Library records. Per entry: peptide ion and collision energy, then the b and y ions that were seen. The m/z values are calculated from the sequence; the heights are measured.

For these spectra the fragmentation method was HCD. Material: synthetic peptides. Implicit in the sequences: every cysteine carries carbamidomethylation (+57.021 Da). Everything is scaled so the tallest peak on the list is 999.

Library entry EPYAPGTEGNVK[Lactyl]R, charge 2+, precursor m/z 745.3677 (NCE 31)
add_peak(175.119, 999) y1
add_peak(1029.532, 886) y9
add_peak(515.270, 247) y9^2
add_peak(645.368, 151) y5
add_peak(932.480, 145) y8
add_peak(875.458, 138) y7
add_peak(461.203, 113) b4
add_peak(227.103, 103) b2
add_peak(774.410, 95) y6
add_peak(1263.633, 71) y11
add_peak(1115.500, 59) b11
add_peak(550.788, 58) y10^2
add_peak(1100.569, 56) y10
add_peak(390.166, 55) b3
add_peak(474.303, 48) y3
add_peak(680.846, 21) y12^2
add_peak(438.233, 14) y7^2

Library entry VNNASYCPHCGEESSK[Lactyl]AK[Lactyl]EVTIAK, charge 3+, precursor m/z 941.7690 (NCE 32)
add_peak(214.119, 999) b2
add_peak(1305.594, 638) y22^2
add_peak(218.150, 485) y2
add_peak(147.113, 424) y1
add_peak(328.162, 370) b3
add_peak(660.393, 358) y6
add_peak(432.282, 297) y4
add_peak(399.199, 288) b4
add_peak(531.350, 267) y5
add_peak(1362.616, 171) y23^2
add_peak(1305.726, 157) y11
add_peak(906.377, 136) b8
add_peak(331.234, 119) y3
add_peak(430.758, 112) y7^2
add_peak(860.509, 103) y7
add_peak(931.546, 84) y8
add_peak(1218.694, 65) y10
add_peak(1434.769, 51) y12
add_peak(466.277, 40) y8^2
add_peak(809.325, 31) b7
add_peak(1620.833, 29) y14
add_peak(1131.662, 22) y9

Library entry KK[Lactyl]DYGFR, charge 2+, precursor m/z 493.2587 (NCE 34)
add_peak(175.119, 999) y1
add_peak(542.272, 116) y4
add_peak(657.299, 99) y5
add_peak(322.187, 82) y2
add_peak(444.245, 45) b3
add_peak(379.209, 36) y3